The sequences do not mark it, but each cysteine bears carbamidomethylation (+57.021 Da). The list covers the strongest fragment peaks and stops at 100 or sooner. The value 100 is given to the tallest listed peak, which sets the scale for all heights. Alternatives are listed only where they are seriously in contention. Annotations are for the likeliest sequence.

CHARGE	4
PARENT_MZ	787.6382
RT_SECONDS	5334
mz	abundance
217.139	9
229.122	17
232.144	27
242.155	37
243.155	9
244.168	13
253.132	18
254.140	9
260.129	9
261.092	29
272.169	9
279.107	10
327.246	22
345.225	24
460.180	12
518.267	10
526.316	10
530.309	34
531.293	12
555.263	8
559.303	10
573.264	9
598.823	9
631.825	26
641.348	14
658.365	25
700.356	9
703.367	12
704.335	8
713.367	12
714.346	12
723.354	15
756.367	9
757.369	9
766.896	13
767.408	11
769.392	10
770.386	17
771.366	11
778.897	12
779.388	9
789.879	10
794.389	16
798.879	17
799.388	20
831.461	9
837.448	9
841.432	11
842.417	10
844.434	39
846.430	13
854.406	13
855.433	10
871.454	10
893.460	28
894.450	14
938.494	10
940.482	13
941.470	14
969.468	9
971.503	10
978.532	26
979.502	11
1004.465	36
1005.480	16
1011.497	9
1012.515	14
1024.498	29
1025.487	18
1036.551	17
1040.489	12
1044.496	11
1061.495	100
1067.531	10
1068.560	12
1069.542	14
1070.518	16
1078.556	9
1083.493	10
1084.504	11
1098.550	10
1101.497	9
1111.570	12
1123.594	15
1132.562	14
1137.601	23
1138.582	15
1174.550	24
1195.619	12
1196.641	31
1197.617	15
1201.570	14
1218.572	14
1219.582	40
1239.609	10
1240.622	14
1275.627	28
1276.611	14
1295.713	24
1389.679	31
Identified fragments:
y2 232.144
y3 345.225
y5 530.309
y6 658.365
y8 844.434
y9 1004.465
y10 1061.495
y11 1174.550
y12 1275.627
y27(4+) 723.354
b8 794.389
b9 893.460
b10 1024.498
b11 1137.601
b16(2+) 798.879
b17(2+) 855.433
y6-NH3 641.348
y7-H2O 769.392
y7-NH3 770.386
b14-NH3(2+) 704.335
b16-H2O(2+) 789.879
b17-H2O(2+) 846.430
First choice: VASGNDHLVMLTADGDLYTLGCGEQGQLGR
Confidence in the match: 90%
Modified residues: only the fixed ones | Molecular formula: C131H211N39O47S2 | Theoretical neutral mass: 3146.4761 Da | Error: +15.1 ppm | Share of listed intensity explained: 34% | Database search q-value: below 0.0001 | Precursor neutral mass: 3146.524 Da | Order not shown by the fragments: V1-S3, G4-L8, T12-D16, G23-E24, G26-Q27, G29-R30

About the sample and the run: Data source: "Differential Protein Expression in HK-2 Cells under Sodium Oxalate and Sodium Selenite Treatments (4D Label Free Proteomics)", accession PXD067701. Organism: Homo sapiens. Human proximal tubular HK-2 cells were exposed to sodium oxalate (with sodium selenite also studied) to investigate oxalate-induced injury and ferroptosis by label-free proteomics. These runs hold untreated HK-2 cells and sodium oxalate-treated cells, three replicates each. The enzyme used for digestion was trypsin. Acquisition: HCD on Q Exactive.